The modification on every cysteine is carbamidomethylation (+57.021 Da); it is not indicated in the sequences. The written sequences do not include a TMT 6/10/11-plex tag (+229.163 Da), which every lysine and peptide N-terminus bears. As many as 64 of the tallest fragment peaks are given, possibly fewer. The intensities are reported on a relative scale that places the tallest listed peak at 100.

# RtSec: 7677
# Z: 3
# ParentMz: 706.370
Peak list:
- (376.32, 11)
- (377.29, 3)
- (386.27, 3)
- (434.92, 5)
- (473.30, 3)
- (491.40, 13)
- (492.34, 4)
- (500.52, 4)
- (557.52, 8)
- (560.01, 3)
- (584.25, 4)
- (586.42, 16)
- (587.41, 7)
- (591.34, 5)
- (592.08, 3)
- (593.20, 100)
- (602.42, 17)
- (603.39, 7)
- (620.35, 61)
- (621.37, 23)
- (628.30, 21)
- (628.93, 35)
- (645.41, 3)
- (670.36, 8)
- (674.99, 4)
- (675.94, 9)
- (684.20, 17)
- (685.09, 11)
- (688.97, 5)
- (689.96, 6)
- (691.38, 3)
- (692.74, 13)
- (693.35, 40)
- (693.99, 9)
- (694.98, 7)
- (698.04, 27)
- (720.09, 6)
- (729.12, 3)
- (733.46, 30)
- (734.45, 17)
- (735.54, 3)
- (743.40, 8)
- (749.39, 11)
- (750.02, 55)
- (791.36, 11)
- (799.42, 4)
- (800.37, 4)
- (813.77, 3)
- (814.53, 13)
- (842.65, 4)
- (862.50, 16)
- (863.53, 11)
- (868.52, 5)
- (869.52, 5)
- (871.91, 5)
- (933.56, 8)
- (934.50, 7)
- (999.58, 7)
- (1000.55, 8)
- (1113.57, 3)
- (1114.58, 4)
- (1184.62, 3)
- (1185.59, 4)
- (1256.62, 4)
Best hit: QDLPNAMNAAEIT(+27.99)DK [90%]
Modified residues: formylation on T13
Calculated monoisotopic mass: 2116.0876 Da
Intensity explained: 52%
Measured neutral mass: 2116.088 Da
Order not shown by the fragments: Q1-L3, P4-A6
Annotated peaks: 593.20 (b9++), 620.35 (y3), 733.46 (y4), 621.37 (y3 isotope), 628.30 (b10++), 734.45 (y4 isotope), 602.42 (y3-H2O), 862.50 (y5), 586.42 (b3), 491.40 (y2), 692.74 (b11++), 749.39 (b12++), 863.53 (y5 isotope), 376.32 (y1), 933.56 (y6), 999.58 (b7), 587.41 (b3 isotope), 868.52 (b6), 492.34 (y2 isotope), 1113.57 (b8), 560.01 (y8++), 1184.62 (b9), 377.29 (y1 isotope)

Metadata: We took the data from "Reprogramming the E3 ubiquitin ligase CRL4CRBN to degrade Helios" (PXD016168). The analysed material came from Homo sapiens. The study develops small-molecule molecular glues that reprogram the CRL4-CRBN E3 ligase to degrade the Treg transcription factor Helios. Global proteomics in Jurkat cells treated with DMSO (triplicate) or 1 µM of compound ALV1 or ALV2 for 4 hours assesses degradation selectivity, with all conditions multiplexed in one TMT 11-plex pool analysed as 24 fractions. Conditions of this sample: run type: fraction series; strain: Jurkat; material: cells; health: T-cell acute lymphoblastic leukemia cell line; time: 4 hours; tmt channels: vehicle (DMSO) x3, ALV1 1 µM, ALV2 1 µM; fraction: 7. The digest was prepared with trypsin. Instrument and fragmentation method: Orbitrap Fusion Lumos, CID. Low-resolution MS/MS; allow 0.5 m/z on fragment masses.